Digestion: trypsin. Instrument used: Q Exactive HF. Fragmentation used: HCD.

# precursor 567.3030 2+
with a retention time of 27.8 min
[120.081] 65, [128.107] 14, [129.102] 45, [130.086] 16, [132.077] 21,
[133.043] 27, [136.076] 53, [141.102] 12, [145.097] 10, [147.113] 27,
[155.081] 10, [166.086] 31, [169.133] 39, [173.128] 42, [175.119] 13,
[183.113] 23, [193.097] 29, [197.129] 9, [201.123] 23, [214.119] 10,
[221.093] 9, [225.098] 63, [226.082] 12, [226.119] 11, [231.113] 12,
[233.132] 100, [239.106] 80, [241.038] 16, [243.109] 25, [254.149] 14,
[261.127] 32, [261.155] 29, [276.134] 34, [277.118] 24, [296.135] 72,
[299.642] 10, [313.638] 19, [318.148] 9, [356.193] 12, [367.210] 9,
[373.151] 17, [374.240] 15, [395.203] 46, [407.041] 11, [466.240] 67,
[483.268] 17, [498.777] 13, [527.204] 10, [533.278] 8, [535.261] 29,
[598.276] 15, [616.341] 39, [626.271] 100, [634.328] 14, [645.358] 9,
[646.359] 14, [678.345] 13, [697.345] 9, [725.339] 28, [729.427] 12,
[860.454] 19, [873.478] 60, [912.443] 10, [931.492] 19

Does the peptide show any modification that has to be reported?
Yes, this peptide has oxidation on M1.

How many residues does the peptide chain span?
11 residues in total.

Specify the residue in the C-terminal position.
That is lysine (K).

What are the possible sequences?
M(ox)LGSLGGQINK
Est. probability: 99%

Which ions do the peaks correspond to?
y1 = 147.113, y2 = 261.155, y3 = 374.240, y6 = 616.341, y7 = 729.427, y9 = 873.478, b2 = 261.127, b3 = 318.148, y1-H2O = 129.102, y1-NH3 = 130.086, b2-CH4SO = 197.129, b3-CH4SO = 254.149, a2 = 233.132

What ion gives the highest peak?
m/z 233.132, ion a2, the first 2 residues (ML), charge 1+, minus CO.